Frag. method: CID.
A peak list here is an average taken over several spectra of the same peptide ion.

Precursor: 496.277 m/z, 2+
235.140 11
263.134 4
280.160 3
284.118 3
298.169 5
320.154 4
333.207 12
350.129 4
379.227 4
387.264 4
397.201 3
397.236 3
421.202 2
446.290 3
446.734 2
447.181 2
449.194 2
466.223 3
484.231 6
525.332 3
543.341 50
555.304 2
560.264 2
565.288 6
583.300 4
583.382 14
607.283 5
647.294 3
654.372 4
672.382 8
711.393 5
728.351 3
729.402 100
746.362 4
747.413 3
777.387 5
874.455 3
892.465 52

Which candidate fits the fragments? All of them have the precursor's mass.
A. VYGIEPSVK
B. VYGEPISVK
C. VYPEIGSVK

It's B: VYGEPISVK. The number of matched b and y ions is 9 for A, 11 for B and 6 for C.

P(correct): 0.99
Ions assigned:
| m/z | ion |
|---|---|
| 235.140 | a2 |
| 263.134 | b2 |
| 280.160 | PIS-H2O internal |
| 284.118 | GEP internal |
| 298.169 | PIS internal |
| 320.154 | b3 |
| 333.207 | y3 |
| 350.129 | YGE internal |
| 397.201 | GEPI internal |
| 397.236 | PISV internal |
| 421.202 | a4 |
| 446.290 | y4 |
| 446.734 | y8++ |
| 447.181 | YGEP internal |
| 449.194 | b4 |
| 525.332 | y5-H2O |
| 543.341 | y5 |
| 654.372 | y6-H2O |
| 672.382 | y6 |
| 711.393 | y7-H2O |
| 728.351 | b7-H2O |
| 729.402 | y7 |
| 746.362 | b7 |
| 874.455 | y8-H2O |
| 892.465 | y8 |